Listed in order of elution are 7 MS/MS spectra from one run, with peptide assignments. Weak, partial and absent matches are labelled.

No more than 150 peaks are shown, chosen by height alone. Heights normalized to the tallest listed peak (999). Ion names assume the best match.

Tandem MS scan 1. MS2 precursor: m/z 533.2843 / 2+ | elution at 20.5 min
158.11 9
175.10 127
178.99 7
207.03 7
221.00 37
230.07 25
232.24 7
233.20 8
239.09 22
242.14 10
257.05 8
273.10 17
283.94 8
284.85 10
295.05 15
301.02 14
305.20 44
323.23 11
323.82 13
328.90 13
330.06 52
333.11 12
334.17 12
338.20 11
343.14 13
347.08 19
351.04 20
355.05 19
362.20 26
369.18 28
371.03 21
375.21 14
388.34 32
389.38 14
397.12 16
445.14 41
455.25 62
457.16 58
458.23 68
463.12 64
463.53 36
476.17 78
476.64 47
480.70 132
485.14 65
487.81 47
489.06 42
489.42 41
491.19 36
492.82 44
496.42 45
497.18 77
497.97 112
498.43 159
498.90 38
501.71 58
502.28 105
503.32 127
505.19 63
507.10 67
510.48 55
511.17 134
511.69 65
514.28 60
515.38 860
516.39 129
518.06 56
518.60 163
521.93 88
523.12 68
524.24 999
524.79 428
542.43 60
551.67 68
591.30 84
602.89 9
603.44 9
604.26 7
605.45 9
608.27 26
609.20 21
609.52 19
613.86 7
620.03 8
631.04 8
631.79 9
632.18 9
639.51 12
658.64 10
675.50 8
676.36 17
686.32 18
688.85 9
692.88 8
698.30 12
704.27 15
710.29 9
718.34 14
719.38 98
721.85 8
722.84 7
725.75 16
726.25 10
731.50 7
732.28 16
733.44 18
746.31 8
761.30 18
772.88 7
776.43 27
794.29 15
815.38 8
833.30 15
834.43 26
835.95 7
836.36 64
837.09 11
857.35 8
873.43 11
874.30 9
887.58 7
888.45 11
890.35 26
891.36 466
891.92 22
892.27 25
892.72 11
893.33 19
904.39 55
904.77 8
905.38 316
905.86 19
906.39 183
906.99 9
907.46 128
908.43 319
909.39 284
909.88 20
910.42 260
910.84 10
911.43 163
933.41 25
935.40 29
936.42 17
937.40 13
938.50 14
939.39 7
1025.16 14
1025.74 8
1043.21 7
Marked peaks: 175.10 = y1 | 362.20 = b1 | 463.12 = b2 | 591.30 = b3 | 719.38 = b4 | 776.43 = b5 | 891.36 = b6 | 330.06 = y3-NH3 | 457.16 = y4-H2O | 458.23 = y4-NH3 | 445.14 = b2-H2O | 524.24 = precursor-H2O 2+
Best match: [+304.2071]-GTQQGDR
Estimated probability: 0.99
Close rivals: none close
Modifications: a TMTpro tag on the N-terminus | Formula: C36[13C]7H73N13[15N]2O16 | Precursor mass error: +0.5 ppm | Intensity explained: 24% | Precursor neutral mass: 1064.554 Da

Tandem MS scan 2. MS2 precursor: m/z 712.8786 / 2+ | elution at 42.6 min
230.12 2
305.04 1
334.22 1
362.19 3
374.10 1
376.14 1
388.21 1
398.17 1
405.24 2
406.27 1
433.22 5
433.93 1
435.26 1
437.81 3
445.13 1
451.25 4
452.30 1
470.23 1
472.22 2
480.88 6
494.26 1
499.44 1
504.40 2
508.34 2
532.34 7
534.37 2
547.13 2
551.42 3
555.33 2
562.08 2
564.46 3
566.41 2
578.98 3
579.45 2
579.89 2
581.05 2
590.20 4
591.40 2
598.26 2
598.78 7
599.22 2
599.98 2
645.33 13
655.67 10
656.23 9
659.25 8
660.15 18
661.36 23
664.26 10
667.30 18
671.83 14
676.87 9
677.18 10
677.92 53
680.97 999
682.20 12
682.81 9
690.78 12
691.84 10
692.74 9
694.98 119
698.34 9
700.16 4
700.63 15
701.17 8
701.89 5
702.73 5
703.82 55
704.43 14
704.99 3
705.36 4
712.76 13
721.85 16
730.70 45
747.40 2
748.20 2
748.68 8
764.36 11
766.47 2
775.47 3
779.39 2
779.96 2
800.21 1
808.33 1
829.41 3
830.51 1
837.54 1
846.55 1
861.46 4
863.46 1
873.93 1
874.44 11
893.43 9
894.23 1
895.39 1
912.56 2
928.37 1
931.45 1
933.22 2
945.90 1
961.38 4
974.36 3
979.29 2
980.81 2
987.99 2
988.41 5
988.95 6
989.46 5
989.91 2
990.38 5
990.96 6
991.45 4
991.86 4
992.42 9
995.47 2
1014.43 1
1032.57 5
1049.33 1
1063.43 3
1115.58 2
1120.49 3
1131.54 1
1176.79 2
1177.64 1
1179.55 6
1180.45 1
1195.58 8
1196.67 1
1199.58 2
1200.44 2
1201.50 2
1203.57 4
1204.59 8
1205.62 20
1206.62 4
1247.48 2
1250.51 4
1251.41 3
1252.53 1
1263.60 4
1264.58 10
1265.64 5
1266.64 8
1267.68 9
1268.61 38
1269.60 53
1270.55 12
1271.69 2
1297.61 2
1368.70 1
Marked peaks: 661.36 = b4 | 703.82 = precursor-H2O 2+
Best match: [+304.2071]-GAVENVSAM[+15.9949]AR
Estimated probability: 0.60
Close rivals: none close
Precursor neutral mass: 1423.743 Da

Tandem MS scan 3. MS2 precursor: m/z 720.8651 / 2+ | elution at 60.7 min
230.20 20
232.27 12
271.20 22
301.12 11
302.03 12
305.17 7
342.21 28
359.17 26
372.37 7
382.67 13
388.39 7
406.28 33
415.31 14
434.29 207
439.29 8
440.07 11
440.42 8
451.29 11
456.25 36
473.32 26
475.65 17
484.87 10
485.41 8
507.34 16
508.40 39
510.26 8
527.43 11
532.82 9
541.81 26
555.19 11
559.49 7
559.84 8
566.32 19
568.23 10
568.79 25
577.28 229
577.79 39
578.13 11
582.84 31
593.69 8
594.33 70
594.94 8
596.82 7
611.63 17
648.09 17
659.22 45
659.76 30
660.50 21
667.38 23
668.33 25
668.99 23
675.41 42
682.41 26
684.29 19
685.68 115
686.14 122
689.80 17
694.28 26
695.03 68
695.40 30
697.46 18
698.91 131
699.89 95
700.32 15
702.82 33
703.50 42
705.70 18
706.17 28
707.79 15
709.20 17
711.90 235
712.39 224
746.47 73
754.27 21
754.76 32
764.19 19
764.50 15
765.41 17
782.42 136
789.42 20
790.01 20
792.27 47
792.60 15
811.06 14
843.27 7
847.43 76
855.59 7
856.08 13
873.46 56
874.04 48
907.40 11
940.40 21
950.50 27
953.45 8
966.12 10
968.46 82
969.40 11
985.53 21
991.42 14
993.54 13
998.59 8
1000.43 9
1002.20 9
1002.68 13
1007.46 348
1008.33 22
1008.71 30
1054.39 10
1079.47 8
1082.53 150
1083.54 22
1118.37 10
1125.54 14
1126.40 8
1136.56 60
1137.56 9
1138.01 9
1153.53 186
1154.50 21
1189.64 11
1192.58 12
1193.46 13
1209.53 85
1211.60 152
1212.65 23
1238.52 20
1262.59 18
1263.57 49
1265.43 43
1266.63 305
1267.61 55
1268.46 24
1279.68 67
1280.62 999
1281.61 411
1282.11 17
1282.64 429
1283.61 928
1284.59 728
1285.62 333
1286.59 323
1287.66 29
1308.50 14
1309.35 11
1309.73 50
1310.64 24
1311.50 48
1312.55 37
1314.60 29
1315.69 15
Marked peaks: 359.17 = y3 | 473.32 = y4 | 746.47 = y6 | 847.43 = y7 | 1007.46 = y8 | 434.29 = b1 | 594.33 = b2 | 695.40 = b3 | 782.42 = b4 | 968.46 = b5 | 1082.53 = b6 | 1153.53 = b7 | 1266.63 = b8 | 271.20 = y2-NH3 | 342.21 = y3-NH3 | 456.25 = y4-NH3 | 577.28 = b2-NH3 | 950.50 = b5-H2O | 1136.56 = b7-NH3 | 406.28 = a1 | 667.38 = a3 | 711.90 = precursor-H2O 2+ | 969.40 = b5 M+1 | 1008.33 = y8 M+1 | 1083.54 = b6 M+1 | 1137.56 = b7-NH3 M+1 | 1154.50 = b7 M+1 | 1267.61 = b8 M+1
Best match: [+304.2071]-EC[+57.0215]TSWNALR
Estimated probability: 0.99
Close rivals: none close
Modifications: a TMTpro tag on the N-terminus and carbamidomethylation on C2 | Formula: C55[13C]7H98N16[15N]2O19S | Precursor mass error: +0.3 ppm | Intensity explained: 26% | Precursor neutral mass: 1439.716 Da

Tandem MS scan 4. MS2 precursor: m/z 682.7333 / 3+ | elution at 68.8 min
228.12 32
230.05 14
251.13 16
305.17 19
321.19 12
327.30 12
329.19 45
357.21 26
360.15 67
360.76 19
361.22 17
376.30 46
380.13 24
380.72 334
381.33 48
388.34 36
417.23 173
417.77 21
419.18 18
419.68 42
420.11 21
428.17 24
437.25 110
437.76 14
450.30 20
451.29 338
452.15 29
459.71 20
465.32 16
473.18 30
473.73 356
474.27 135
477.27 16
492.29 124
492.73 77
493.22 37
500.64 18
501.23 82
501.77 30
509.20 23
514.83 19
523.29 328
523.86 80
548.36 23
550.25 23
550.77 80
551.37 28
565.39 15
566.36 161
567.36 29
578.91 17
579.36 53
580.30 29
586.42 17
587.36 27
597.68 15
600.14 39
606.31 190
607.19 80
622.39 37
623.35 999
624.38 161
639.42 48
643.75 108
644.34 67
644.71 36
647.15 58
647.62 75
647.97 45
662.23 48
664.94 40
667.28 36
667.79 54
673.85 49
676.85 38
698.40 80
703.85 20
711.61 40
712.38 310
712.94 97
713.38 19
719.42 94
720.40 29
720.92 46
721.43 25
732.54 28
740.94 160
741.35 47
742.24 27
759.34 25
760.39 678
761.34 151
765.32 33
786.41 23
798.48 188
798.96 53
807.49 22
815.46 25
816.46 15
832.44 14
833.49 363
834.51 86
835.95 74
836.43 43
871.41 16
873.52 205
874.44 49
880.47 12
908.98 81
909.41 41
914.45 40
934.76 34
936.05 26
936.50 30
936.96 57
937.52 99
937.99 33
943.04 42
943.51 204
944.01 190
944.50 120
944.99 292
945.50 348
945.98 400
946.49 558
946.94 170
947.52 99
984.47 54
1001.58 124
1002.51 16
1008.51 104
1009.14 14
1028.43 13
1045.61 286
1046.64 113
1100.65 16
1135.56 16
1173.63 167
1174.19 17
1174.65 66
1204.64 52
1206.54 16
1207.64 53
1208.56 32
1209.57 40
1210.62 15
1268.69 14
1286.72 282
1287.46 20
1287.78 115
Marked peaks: 451.29 = y1 | 566.36 = y2 | 623.35 = y3 | 760.39 = y4 | 380.72 = y4 2+ | 873.52 = y5 | 1001.58 = y6 | 501.23 = y6 2+ | 1100.65 = y7 | 550.77 = y7 2+ | 720.92 = y10 2+ | 835.95 = y12 2+ | 376.30 = b1 | 606.31 = b3 | 719.42 = b4 | 833.49 = b5 | 417.23 = b5 2+ | 946.49 = b6 | 473.73 = b6 2+ | 1045.61 = b7 | 523.29 = b7 2+ | 1173.63 = b8 | 587.36 = b8 2+ | 1286.72 = b9 | 643.75 = b9 2+ | 712.38 = b10 2+ | 740.94 = b11 2+ | 798.48 = b12 2+ | 548.36 = y2-H2O | 492.29 = y6-H2O 2+ | 815.46 = b5-H2O | 437.25 = y5 2+ or y9-H2O 3+ | 452.15 = y1 M+1 | 567.36 = y2 M+1 | 607.19 = b3 M+1 | 624.38 = y3 M+1 | 720.40 = b4 M+1 | 761.34 = y4 M+1 | 816.46 = b5-H2O M+1 | 834.51 = b5 M+1 | 874.44 = y5 M+1 | 1002.51 = y6 M+1 | 1046.64 = b7 M+1
Best match: [+304.2071]-ATEINLVQLHGDK[+304.2071]
Estimated probability: 0.99
Close rivals: none close
Modifications: a TMTpro tag on the N-terminus and a TMTpro tag on K13 | Formula: C78[13C]14H154N20[15N]4O27 | Precursor mass error: +0.7 ppm | Intensity explained: 59% | Precursor neutral mass: 2045.178 Da

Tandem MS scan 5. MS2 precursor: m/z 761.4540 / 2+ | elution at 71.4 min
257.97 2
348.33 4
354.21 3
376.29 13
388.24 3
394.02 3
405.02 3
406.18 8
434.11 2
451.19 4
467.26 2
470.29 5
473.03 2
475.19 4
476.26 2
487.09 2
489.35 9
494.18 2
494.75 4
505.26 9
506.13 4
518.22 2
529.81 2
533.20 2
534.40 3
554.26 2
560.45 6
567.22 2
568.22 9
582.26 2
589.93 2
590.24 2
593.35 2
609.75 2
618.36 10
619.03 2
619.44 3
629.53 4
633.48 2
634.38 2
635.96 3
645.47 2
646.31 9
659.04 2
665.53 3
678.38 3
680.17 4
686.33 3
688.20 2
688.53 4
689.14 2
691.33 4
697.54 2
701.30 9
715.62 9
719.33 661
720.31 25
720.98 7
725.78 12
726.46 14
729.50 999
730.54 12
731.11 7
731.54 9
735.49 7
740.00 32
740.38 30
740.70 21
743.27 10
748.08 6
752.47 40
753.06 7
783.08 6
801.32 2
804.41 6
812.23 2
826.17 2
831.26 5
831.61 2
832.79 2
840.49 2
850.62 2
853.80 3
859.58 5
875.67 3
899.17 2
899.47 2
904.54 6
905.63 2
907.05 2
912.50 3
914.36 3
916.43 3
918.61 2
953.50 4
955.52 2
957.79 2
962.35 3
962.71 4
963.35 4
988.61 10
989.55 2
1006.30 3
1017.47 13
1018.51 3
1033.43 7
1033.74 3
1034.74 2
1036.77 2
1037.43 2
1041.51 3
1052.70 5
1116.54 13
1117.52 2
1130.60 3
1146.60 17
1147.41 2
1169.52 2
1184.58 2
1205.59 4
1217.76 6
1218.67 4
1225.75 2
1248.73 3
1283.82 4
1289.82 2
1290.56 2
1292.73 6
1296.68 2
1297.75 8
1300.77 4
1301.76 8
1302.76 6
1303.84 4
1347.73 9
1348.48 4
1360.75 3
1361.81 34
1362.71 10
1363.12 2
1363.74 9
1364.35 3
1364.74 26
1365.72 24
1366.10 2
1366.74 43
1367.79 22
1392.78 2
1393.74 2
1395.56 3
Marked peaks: 752.47 = precursor-H2O 2+
Best match: [+304.2071]-TVLIQEM[+15.9949]IVR
Estimated probability: 0.90
Close rivals: none close
Modifications: a TMTpro tag on the N-terminus and oxidation on M7 | Formula: C61[13C]7H121N15[15N]2O19S | Precursor mass error: +0.9 ppm | Intensity explained: 2% | Precursor neutral mass: 1520.893 Da

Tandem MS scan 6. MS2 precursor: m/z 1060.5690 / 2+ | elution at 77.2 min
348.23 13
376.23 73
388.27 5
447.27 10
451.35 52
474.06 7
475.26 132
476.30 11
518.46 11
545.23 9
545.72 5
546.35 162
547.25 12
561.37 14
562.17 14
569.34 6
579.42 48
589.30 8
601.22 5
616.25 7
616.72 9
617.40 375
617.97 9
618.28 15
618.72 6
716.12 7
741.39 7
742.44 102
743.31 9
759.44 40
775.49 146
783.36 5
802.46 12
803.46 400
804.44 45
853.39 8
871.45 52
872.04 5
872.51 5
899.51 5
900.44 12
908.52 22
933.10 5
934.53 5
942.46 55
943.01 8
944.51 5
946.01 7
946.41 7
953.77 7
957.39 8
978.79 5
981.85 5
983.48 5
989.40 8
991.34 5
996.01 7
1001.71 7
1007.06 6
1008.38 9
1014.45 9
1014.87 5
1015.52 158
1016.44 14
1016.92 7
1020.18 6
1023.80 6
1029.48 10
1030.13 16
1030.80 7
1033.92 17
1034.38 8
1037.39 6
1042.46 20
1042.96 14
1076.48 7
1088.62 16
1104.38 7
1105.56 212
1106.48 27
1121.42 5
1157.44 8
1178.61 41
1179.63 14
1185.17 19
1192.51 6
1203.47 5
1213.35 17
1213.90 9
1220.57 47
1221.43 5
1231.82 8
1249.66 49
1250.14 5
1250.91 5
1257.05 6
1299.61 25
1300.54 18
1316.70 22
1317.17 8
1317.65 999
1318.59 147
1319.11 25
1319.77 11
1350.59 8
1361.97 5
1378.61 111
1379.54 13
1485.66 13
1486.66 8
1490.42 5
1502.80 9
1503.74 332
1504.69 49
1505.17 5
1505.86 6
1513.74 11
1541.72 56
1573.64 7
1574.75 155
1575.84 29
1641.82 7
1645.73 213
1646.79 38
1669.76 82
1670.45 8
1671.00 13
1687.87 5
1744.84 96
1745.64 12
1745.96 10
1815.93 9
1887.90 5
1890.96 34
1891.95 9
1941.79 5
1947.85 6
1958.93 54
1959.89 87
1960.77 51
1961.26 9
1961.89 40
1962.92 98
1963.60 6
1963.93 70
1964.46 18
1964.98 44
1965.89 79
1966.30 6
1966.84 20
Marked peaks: 451.35 = y1 | 579.42 = y2 | 742.44 = y3 | 871.45 = y4 | 942.46 = y5 | 1105.56 = y6 | 1220.57 = y7 | 1317.65 = y8 | 1503.74 = y9 | 1574.75 = y10 | 1645.73 = y11 | 1744.84 = y12 | 376.23 = b1 | 475.26 = b2 | 546.35 = b3 | 617.40 = b4 | 803.46 = b5 | 1015.52 = b7 | 1178.61 = b8 | 1249.66 = b9 | 1378.61 = b10 | 1541.72 = b11 | 1669.76 = b12 | 1299.61 = y8-H2O | 775.49 = a5 | 476.30 = b2 M+1 | 547.25 = b3 M+1 | 743.31 = y3 M+1 | 804.44 = b5 M+1 | 1016.44 = b7 M+1 | 1106.48 = y6 M+1 | 1179.63 = b8 M+1 | 1221.43 = y7 M+1 | 1300.54 = y8-H2O M+1 | 1318.59 = y8 M+1 | 1379.54 = b10 M+1 | 1504.69 = y9 M+1 | 1575.84 = y10 M+1 | 1646.79 = y11 M+1 | 1745.64 = y12 M+1
Best match: [+304.2071]-AVAAWPDYAEYQK[+304.2071]
Estimated probability: 0.99
Close rivals: none close
Modifications: a TMTpro tag on the N-terminus and a TMTpro tag on K13 | Formula: C87[13C]14H148N18[15N]4O27 | Precursor mass error: -0.0 ppm | Intensity explained: 76% | Precursor neutral mass: 2119.123 Da

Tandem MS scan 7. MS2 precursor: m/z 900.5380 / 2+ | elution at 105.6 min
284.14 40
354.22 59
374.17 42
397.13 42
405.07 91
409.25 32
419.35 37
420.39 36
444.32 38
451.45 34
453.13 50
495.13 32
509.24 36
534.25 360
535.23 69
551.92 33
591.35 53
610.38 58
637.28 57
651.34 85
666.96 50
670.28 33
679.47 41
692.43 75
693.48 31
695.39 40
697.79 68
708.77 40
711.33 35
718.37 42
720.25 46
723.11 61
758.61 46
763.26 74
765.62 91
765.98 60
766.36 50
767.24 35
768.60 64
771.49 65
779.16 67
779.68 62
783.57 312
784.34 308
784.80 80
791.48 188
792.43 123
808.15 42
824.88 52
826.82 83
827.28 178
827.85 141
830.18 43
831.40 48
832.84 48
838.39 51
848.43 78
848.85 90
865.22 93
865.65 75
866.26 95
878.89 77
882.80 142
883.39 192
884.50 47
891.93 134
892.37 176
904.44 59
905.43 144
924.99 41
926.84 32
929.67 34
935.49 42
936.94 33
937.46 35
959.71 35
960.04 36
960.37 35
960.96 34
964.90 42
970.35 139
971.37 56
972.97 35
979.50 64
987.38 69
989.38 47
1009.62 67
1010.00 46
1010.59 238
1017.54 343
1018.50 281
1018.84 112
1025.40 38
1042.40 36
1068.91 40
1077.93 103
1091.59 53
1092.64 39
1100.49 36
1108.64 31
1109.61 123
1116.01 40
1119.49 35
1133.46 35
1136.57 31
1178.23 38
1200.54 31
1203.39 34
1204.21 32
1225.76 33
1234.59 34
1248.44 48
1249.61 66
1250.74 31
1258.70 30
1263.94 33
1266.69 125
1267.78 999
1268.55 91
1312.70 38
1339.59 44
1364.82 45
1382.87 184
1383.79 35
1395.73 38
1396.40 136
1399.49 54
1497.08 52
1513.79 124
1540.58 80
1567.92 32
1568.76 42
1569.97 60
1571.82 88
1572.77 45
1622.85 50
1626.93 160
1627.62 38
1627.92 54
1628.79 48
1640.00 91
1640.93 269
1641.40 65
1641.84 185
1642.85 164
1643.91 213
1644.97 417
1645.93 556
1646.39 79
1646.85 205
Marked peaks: 783.57 = y6 | 1009.62 = y8 | 1108.64 = y9 | 1266.69 = y11 | 419.35 = b1 | 534.25 = b2 | 591.35 = b3 | 692.43 = b4 | 791.48 = b5 | 904.44 = b6 | 1017.54 = b7 | 1364.82 = y12-NH3 | 1395.73 = b10-H2O | 892.37 = precursor-NH3 2+ | 535.23 = b2 M+1 | 693.48 = b4 M+1 | 792.43 = b5 M+1 | 1018.50 = b7 M+1
Best match: [+304.2071]-NDGTVLLPWLVIR
Estimated probability: 0.90
Close rivals: none close
Modifications: a TMTpro tag on the N-terminus | Formula: C78[13C]7H139N19[15N]2O21 | Precursor mass error: -0.9 ppm | Intensity explained: 18% | Precursor neutral mass: 1799.061 Da

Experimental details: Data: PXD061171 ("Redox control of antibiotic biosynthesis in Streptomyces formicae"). The sample was obtained from Streptomyces formicae. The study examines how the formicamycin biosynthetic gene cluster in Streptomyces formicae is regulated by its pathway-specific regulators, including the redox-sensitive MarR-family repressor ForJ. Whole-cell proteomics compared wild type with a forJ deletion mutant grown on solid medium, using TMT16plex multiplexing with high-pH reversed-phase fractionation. Sample details: material: whole-cell biomass; medium: SFM agar; time: 5 days growth. The digesting enzyme was trypsin. Mass spectrometer: Orbitrap Eclipse. Fragmentation method: CID. Fragment masses are of low resolution, good to about 0.5 m/z.